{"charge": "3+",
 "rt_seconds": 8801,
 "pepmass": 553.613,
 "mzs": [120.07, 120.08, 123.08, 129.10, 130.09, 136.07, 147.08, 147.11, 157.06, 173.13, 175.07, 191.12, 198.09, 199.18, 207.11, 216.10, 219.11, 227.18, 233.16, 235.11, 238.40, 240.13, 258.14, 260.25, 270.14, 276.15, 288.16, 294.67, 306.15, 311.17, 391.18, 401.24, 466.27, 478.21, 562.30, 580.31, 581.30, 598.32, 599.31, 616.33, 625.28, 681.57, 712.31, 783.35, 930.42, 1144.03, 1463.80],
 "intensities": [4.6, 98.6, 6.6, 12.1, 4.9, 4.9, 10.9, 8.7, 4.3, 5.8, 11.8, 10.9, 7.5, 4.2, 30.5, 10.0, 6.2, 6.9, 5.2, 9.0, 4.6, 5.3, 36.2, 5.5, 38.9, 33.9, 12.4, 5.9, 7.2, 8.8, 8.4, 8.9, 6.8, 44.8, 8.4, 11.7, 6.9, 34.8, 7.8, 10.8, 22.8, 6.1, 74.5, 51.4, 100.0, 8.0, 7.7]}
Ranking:
1. SSLLNTIFASFSDEK, probability 99%
Elemental formula: C74H115N17O26
Calculated mass: 1657.8199 Da
Bonds covered: 12 of 14
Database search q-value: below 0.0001
Explained peaks: 120.08 (Imm-F) | 129.10 (y(1)-H2O) | 130.09 (y(1)-NH3) | 147.08 (a(2)) | 147.11 (y(1)) | 157.06 (b(2)-H2O) | 175.07 (b(2)) | 191.12 (int. FA-CO) | 198.09 (int. NT-H2O) | 199.18 (int. LL-CO) | 207.11 (int. SF-CO) | 216.10 (int. NT) | 219.11 (int. FA) | 227.18 (int. LL) | 235.11 (int. SF) | 258.14 (y(2)-H2O) | 270.14 (b(3)-H2O) | 276.15 (y(2)) | 288.16 (b(3)) | 391.18 (y(3)) | 401.24 (b(4)) | 478.21 (y(4)) | 598.32 (b(6)-H2O) | 599.31 (b(6)-NH3) | 616.33 (b(6)) | 625.28 (y(5)) | 712.31 (y(6)) | 783.35 (y(7)) | 930.42 (y(8))

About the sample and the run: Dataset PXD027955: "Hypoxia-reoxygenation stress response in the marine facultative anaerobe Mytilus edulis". In terms of species, the sample is from Mytilus edulis. Proteins were cut into peptides with trypsin. Instrument used: Q Exactive.